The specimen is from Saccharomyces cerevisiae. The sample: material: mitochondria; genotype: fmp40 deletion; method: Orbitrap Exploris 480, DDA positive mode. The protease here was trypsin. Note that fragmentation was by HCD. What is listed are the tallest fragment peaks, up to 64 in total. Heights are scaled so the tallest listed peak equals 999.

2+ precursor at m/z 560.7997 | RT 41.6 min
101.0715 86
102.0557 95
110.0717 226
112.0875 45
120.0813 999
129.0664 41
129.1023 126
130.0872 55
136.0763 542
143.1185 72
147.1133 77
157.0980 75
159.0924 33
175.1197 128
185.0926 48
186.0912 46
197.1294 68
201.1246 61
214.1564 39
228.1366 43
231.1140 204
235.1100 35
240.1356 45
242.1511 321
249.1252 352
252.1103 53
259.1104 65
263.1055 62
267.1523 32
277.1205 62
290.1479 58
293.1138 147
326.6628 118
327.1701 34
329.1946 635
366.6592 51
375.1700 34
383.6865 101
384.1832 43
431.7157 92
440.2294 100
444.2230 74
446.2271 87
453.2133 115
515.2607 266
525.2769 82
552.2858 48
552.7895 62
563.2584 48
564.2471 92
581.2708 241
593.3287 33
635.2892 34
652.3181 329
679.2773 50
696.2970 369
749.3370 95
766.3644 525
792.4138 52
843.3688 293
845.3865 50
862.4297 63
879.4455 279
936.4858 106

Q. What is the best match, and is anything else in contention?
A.
1. AGILNHADGPR 99%

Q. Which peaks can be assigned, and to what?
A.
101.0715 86 a2
102.0557 95 unassigned
110.0717 226 immonium H
112.0875 45 immonium R-NH3
120.0813 999 unassigned
129.0664 41 b2
129.1023 126 unassigned
130.0872 55 unassigned
136.0763 542 unassigned
143.1185 72 unassigned
147.1133 77 unassigned
157.0980 75 unassigned
159.0924 33 unassigned
175.1197 128 y1
185.0926 48 unassigned
186.0912 46 unassigned
197.1294 68 unassigned
201.1246 61 unassigned
214.1564 39 a3
228.1366 43 int LN
231.1140 204 unassigned
235.1100 35 unassigned
240.1356 45 unassigned
242.1511 321 b3
249.1252 352 y5-H2O 2+
252.1103 53 int NH
259.1104 65 unassigned
263.1055 62 unassigned
267.1523 32 unassigned
277.1205 62 unassigned
290.1479 58 unassigned
293.1138 147 unassigned
326.6628 118 y6 2+
327.1701 34 unassigned
329.1946 635 y3
366.6592 51 unassigned
375.1700 34 y7-NH3 2+
383.6865 101 y7 2+
384.1832 43 unassigned
431.7157 92 y8-NH3 2+
440.2294 100 y8 2+
444.2230 74 y4
446.2271 87 unassigned
453.2133 115 unassigned
515.2607 266 y5
525.2769 82 y10 2+
552.2858 48 p-NH3 2+
552.7895 62 p-NH3 2+ M+1
563.2584 48 unassigned
564.2471 92 unassigned
581.2708 241 unassigned
593.3287 33 unassigned
635.2892 34 y6-NH3
652.3181 329 y6
679.2773 50 unassigned
696.2970 369 unassigned
749.3370 95 y7-NH3
766.3644 525 y7
792.4138 52 b8
843.3688 293 unassigned
845.3865 50 unassigned
862.4297 63 y8-NH3
879.4455 279 y8
936.4858 106 unassigned

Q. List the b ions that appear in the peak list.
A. b2, b3 and b8.